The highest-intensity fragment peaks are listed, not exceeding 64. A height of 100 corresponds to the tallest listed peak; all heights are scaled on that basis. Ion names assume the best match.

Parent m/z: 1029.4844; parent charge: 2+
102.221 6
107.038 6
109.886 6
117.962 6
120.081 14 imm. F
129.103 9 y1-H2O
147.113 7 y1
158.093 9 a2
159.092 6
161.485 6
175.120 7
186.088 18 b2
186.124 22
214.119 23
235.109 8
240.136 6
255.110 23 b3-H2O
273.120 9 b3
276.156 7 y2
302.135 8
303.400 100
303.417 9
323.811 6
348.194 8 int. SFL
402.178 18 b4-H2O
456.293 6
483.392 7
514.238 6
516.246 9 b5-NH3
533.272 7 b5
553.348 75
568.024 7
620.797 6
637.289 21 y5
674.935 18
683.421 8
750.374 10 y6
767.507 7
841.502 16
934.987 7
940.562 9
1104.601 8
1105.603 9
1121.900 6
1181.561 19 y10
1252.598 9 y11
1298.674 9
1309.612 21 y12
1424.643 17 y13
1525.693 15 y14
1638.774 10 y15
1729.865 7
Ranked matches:
- NASFLTDGASAC[Carbamidomethyl]IIMTEEK | 99%
Elemental formula: C86H140N22O32S2
Calculated mass: 2056.9445 Da
Precursor error: +4.7 ppm
Share of listed intensity explained: 37%
Measured neutral mass: 2056.954 Da
Termini: one end was not made by the enzyme

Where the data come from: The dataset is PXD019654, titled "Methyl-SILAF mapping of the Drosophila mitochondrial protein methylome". Source organism: Drosophila melanogaster. Protein cleavage by trypsin. Spectra were acquired by HCD fragmentation.